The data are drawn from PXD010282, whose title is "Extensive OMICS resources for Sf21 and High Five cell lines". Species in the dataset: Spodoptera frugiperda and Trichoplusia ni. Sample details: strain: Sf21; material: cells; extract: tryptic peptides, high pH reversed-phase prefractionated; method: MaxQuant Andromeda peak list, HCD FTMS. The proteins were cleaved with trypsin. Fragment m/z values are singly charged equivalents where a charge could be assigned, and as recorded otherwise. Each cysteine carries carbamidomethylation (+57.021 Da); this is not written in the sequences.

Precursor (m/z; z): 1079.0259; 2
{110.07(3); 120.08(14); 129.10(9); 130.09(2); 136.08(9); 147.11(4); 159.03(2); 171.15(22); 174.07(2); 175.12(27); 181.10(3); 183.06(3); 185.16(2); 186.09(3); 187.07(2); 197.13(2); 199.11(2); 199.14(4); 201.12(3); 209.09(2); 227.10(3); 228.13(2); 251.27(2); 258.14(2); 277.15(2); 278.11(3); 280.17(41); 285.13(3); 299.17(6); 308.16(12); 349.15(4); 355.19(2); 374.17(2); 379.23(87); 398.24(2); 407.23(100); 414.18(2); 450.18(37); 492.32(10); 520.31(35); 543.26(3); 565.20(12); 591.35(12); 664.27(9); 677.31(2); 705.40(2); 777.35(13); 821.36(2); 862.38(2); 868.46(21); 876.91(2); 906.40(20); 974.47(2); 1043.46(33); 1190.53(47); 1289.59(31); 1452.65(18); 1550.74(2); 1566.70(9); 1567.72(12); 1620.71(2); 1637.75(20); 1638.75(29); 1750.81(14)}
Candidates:
#1 [Gln->pyro-Glu]-QPVVIANYVFHEIVDCDR 99%
Modified residues: cyclisation to pyroglutamate on the N-terminus
Calculated monoisotopic mass: 2156.0361 Da
Error: +0.5 ppm
Intensity explained: 93%
Backbone bonds with an ion: 15 of 17
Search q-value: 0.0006
Residues whose order the peaks leave open: Q1-P2, C16-D17
Annotation:
175.12  y(1)
450.18  y(3)
565.20  y(4)
664.27  y(5)
777.35  y(6)
906.40  y(7)
1043.46  y(8)
1190.53  y(9)
1289.59  y(10)
1452.65  y(11)
1566.70  y(12)
1637.75  y(13)
1750.81  y(14)
209.09  b(2)
308.16  b(3)
407.23  b(4)
520.31  b(5)
591.35  b(6)
705.40  b(7)
868.46  b(8)
1620.71  y(13)-NH3
181.10  a(2)
280.17  a(3)
379.23  a(4)
492.32  a(5)
171.15  int. VV-CO
186.09  int. AN
197.13  int. PV
199.14  int. VV
278.11  int. NY
285.13  int. FH
299.17  int. IAN
349.15  int. ANY
398.24  int. VIAN
414.18  int. FHE
110.07  H immonium
120.08  F immonium
136.08  Y immonium
1567.72  y(12) isotope
1638.75  y(13) isotope